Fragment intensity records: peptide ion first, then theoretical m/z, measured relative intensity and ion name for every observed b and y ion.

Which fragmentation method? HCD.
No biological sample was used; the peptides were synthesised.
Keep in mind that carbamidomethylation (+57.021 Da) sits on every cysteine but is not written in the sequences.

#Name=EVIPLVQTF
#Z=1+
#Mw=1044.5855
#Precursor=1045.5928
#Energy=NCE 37
229.118:100[b2] 439.255:74[b4] 166.086:52[y1] 267.134:28[y2] 342.202:21[b3] 704.398:10[y6] 395.193:9[y3] 552.339:5[b5]

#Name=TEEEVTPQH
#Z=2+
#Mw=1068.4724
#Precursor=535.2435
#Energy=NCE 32
381.188:100[y3] 231.098:59[b2] 482.236:36[y4] 156.077:35[y1] 839.389:34[y7] 581.304:17[y5] 710.347:16[y6] 360.140:14[b3] 489.183:8[b4] 284.135:7[y2]

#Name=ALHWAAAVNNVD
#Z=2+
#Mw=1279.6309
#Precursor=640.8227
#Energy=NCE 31
721.378:100[b7] 820.446:58[b8] 650.341:48[b6] 934.489:40[b9] 1048.532:35[b10] 322.187:26[b3] 579.304:25[b5] 508.267:20[b4] 524.770:16[b10++] 233.113:12[y2]
467.748:9[b9++] 410.727:7[b8++] 361.193:5[b7++] 574.304:4[b11++] 134.045:2[y1] 461.199:2[y4] 773.379:2[y8] 185.128:1[b2]

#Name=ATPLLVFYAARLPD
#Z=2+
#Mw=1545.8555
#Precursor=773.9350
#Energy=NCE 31
952.489:100[y8] 1051.557:75[y9] 805.420:47[y7] 231.098:43[y2] 1164.641:41[y10] 642.357:26[y6] 383.229:17[b4] 496.313:17[b5] 571.320:17[y5] 1203.688:16[b11]
1316.772:12[b12] 500.283:11[y4] 1374.778:10[y12] 1277.725:7[y11] 270.145:6[b3] 173.092:5[b2] 344.182:5[y3] 595.381:5[b6] 687.893:5[y12++] 742.450:3[b7]

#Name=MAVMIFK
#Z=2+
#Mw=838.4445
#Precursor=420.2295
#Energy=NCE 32
294.181:100[y2] 302.153:68[b3] 708.411:65[y6] 637.374:52[y5] 203.085:49[b2] 538.306:44[y4] 147.113:39[y1] 407.265:38[y3]

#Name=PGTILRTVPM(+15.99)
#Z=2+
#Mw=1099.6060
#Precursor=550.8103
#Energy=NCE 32
263.106:100[y2] 838.515:59[b8] 1003.560:24[y9] 166.053:21[y1] 732.407:19[y6] 155.081:15[b2] 256.129:13[b3] 946.539:12[y8] 739.446:11[b7] 845.491:10[y7]
619.323:6[y5] 419.761:5[b8++] 370.227:4[b7++] 369.213:3[b4] 468.287:3[b9++] 638.398:3[b6] 362.174:2[y3] 935.567:1[b9]

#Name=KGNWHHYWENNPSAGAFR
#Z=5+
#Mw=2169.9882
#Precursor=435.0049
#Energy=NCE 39
175.119:100[y1] 521.283:51[y5] 450.246:48[y4] 322.187:22[y2] 608.315:13[y6] 623.305:13[b5] 393.224:10[y3] 619.778:10[b9++] 555.257:9[b8++] 462.217:8[b7++]
676.800:8[b10++] 760.364:8[b6] 380.686:7[b6++] 923.427:6[b7] 186.124:3[b2] 300.167:2[b3] 353.188:2[y7++]

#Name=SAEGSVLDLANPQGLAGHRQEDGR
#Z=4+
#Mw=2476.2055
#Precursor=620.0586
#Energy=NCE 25
710.856:100[y13++] 474.240:48[y13+++] 768.372:38[b23+++] 767.877:35[y14++] 803.396:27[y15++] 159.076:26[b2] 598.300:25[y11++] 649.665:22[y18+++] 917.451:18[y17++] 512.254:16[y14+++]
611.970:14[y17+++] 730.705:12[y21+++] 759.352:12[b8] 232.140:11[y2] 644.325:11[b7] 973.993:11[y18++] 288.119:9[b3] 773.719:9[y22+++] 662.329:8[y12++] 682.687:8[y19+++]
760.370:8[y6] 859.938:8[y16++] 573.628:7[y16+++] 531.241:5[b6] 535.933:5[y15+++] 872.436:5[b9] 345.140:4[b4] 432.173:4[b5] 569.789:4[y10++] 711.698:4[y20+++]
943.473:4[b10] 477.729:2[y8++] 1057.516:2[b11]

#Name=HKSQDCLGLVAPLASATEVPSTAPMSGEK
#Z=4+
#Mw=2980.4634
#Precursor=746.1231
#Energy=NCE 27
1004.472:100[y10] 502.740:35[y10++] 939.973:26[b18++] 745.893:23[b14++] 648.302:20[y6] 605.306:18[b11++] 710.374:15[b13++] 907.419:10[y9] 989.507:10[b19++] 520.253:8[b9++]
569.787:8[b10++] 820.387:8[y8] 824.927:8[b16++] 1209.604:8[b11] 875.451:7[b17++] 1103.540:7[y11] 552.274:6[y11++] 719.339:6[y7] 789.409:6[b15++] 497.598:5[b14+++]
1039.499:5[b9] 1138.567:5[b10] 436.224:4[b12+++] 420.209:3[y4] 435.200:3[b7++] 653.832:3[b12++] 1232.583:3[y12] 1333.630:3[y13] 324.655:2[y6++] 463.711:2[b8++]
473.919:2[b13+++] 526.608:2[b15+++] 869.393:2[b7] 147.113:1[y1] 378.658:1[b6++] 403.873:1[b11+++] 596.279:1[b5]

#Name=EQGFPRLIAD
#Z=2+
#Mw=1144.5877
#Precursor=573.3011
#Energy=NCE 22
684.404:100[y6] 888.494:37[y8] 205.082:30[y2] 258.108:13[b2] 941.520:9[b8] 134.045:8[y1] 506.782:8[b9++] 462.198:6[b4] 471.264:5[b8++] 831.472:4[y7]
315.130:3[b3] 587.351:3[y5] 318.166:2[y3] 342.706:2[y6++] 444.751:2[y8++] 508.780:2[y9++] 828.436:2[b7] 1012.557:2[b9] 414.722:1[b7++]

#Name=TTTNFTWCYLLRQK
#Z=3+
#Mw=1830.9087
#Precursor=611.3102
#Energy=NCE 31
815.414:100[y12++] 980.535:49[y7] 764.890:46[y11++] 707.869:45[y10++] 820.504:41[y6] 203.103:35[b2] 544.357:33[y4] 634.334:33[y9++] 657.441:28[y5] 1166.614:27[y8]
583.811:24[y8++] 431.272:21[y3] 1267.662:20[y9] 865.938:18[y13++] 490.771:14[y7++] 147.113:8[y1] 275.171:5[y2] 329.224:4[y5++] 1414.730:4[y10] 410.756:3[y6++]
418.193:2[b4] 565.262:2[b5]

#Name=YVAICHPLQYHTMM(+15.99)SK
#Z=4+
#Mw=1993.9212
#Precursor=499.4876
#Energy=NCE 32
578.270:100[y14+++] 626.297:97[y10++] 516.897:45[y12+++] 774.841:45[y12++] 263.139:39[b2] 613.268:39[y5] 694.826:35[y11++] 750.327:26[y6] 1251.586:26[y10] 554.591:23[y13+++]
611.293:23[y15+++] 512.221:19[y4] 147.113:13[y1] 234.145:13[y2] 375.667:13[y6++] 913.391:13[y7] 381.180:10[y3] 577.770:10[y9++] 831.383:10[y13++] 1041.449:10[y8]
463.553:6[y11+++] 866.902:6[y14++] 417.867:3[y10+++] 457.199:3[y7++] 521.228:3[y8++] 1154.533:3[y9]

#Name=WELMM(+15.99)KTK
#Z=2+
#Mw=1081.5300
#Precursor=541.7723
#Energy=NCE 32
767.415:100[y6] 316.129:88[b2] 896.458:45[y7] 654.331:38[y5] 523.291:25[y4] 147.113:23[y1] 248.160:21[y2] 376.255:14[y3] 429.213:12[b3] 384.211:8[y6++]
448.733:5[y7++] 560.254:3[b4] 936.432:3[b7]